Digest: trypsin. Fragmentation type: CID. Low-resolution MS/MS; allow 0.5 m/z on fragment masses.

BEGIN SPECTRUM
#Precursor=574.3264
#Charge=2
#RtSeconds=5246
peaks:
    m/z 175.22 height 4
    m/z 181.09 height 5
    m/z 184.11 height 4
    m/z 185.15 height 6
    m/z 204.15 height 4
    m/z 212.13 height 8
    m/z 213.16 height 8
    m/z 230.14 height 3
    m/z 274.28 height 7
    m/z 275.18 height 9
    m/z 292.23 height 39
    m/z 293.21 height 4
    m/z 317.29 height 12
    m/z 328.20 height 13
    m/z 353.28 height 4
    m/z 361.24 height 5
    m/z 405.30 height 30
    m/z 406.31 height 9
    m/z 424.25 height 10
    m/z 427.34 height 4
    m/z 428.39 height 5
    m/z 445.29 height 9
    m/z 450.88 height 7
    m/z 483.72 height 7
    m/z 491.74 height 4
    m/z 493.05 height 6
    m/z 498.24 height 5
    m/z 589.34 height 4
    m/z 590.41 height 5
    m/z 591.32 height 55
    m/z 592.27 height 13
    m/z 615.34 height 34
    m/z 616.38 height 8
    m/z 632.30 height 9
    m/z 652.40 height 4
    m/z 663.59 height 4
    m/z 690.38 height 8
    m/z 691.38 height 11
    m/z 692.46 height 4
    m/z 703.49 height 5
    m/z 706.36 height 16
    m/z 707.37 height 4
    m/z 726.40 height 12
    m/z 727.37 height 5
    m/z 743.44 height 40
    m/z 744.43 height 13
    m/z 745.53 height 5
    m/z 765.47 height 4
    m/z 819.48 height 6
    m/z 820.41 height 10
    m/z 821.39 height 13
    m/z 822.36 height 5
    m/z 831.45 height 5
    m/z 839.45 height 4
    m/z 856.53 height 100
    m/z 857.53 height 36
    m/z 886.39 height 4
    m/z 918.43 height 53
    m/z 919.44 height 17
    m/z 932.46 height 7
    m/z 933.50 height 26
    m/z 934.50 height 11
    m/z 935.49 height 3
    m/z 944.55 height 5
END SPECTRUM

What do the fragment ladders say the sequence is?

Precursor m/z = 574.3264, charge = 2+, neutral mass = 1146.638 Da.

y fragments, read from the C-terminus, starting with one water and one proton (19.018):
y2 204.15: +185.13 = perhaps A + N, or G + K/Q (order unknown)
y3 317.29: +113.14 = L/I
y4 445.29: +128.00 = K/Q
y6 615.34: +170.05 = perhaps A + V, or G + L/I (order unknown)
y7 743.44: +128.10 = K/Q
y8 856.53: +113.09 = L/I
From the last y ion up to MH+: 291.12 = perhaps C(+57.02) + M, or K/Q + Y (order unknown)

Start at 1.007 (a proton) and follow the b series from the N-terminus:
b2 292.23: +291.22 = perhaps C(+57.02) + M, or K/Q + Y (order unknown)
b3 405.30: +113.07 = L/I
b5 632.30: +227.00 = perhaps A + R, or K/Q + V, or L/I + N (order unknown)
b6 703.49: +71.19 = A
b7 831.45: +127.96 = K/Q
b8 944.55: +113.10 = L/I
Final b -> MH+ less water: 185.08 = perhaps A + N, or G + K/Q (order unknown)

b 632.30 plus y 615.34 differs from the neutral mass plus two protons by 98.99 = V

Combined: [291.22 Da]L(K/Q)VA(K/Q)L[185.13 Da]. These steps give only the mass of each gap. Mass does not tell L from I, so L stands for either.

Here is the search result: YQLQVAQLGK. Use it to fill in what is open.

291.22 Da is YQ, whose residues add up to 291.122.
185.13 Da is GK, whose residues add up to 185.116.
Calculated mass 1146.640 Da; observed 1146.638 Da.

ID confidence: 99%
Labelled peaks:
204.15 → y2
275.18 → b2-NH3
292.23 → b2
317.29 → y3
405.30 → b3
406.31 → b3 isotope
427.34 → y4-H2O
445.29 → y4
615.34 → y6
616.38 → y6 isotope
632.30 → b5
703.49 → b6
726.40 → y7-NH3
727.37 → y7-NH3 isotope
743.44 → y7
744.43 → y7 isotope
831.45 → b7
839.45 → y8-NH3
856.53 → y8
857.53 → y8 isotope
944.55 → b8